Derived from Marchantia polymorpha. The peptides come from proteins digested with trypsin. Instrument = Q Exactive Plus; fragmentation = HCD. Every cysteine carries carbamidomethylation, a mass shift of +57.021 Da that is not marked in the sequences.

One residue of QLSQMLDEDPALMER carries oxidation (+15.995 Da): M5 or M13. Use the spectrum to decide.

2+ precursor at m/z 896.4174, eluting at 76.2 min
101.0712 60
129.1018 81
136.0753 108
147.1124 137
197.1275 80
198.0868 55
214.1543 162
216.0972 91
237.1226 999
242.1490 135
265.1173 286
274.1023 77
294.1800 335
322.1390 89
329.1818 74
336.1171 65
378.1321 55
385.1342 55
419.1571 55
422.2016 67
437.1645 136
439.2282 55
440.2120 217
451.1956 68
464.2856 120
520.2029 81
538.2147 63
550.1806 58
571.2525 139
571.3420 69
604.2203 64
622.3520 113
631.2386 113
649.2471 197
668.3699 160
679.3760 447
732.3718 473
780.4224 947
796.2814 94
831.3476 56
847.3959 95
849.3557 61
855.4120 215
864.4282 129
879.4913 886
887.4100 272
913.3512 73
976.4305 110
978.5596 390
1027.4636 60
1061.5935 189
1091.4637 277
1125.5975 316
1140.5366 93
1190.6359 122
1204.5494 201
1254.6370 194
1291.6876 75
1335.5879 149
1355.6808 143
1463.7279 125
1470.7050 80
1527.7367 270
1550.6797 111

Supporting ion data: y(6)+ at 732.3718, y(9)+ at 1091.4637 and y(10)+ at 1204.5494. Fit: M13, not M5. The modification is on M13: QLSQMLDEDPALM[Oxidation]ER.

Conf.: 99%
Fragment assignments: a(1)+ 101.0712 | a(2)+ 214.1543 | b(2)+ 242.1490 | b(3)+ 329.1818 | b(4)-H2O+ 439.2282 | b(4)-NH3+ 440.2120 | y(3)+ 451.1956 | b(5)-NH3+ 571.2525 | y(6)-CH4SO+ 668.3699 | y(6)+ 732.3718 | y(7)+ 847.3959 | prec-H2O++ 887.4100 | y(8)+ 976.4305 | y(9)-CH4SO+ 1027.4636 | y(9)+ 1091.4637 | y(10)+ 1204.5494 | y(11)+ 1335.5879 | y(13)+ 1550.6797